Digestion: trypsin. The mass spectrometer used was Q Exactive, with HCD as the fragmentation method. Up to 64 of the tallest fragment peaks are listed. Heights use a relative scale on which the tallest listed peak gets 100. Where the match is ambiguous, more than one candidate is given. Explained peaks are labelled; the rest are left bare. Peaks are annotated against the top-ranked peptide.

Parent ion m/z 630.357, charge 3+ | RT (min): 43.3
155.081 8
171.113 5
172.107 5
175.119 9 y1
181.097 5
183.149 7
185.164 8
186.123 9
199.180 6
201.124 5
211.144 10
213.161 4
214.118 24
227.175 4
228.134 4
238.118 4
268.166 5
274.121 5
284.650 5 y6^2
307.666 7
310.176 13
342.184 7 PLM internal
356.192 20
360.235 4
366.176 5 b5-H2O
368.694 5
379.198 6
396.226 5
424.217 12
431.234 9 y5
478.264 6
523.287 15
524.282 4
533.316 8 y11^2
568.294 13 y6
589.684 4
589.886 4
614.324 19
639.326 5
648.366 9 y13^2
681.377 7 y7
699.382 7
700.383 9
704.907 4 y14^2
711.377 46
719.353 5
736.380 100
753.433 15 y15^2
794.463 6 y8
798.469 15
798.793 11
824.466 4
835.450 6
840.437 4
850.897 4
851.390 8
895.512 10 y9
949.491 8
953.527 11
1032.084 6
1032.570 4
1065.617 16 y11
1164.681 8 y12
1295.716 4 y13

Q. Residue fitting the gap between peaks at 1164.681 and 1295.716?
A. The two peaks differ by 131.035; this matches methionine (M), residue mass 131.040.

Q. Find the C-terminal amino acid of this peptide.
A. Arginine, written R.

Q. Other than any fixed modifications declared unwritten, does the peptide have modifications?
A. No, there is none to report.

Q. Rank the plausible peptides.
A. AGGPTPLMVGLTLIHGAGAR - probable

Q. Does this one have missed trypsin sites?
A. Count: 0.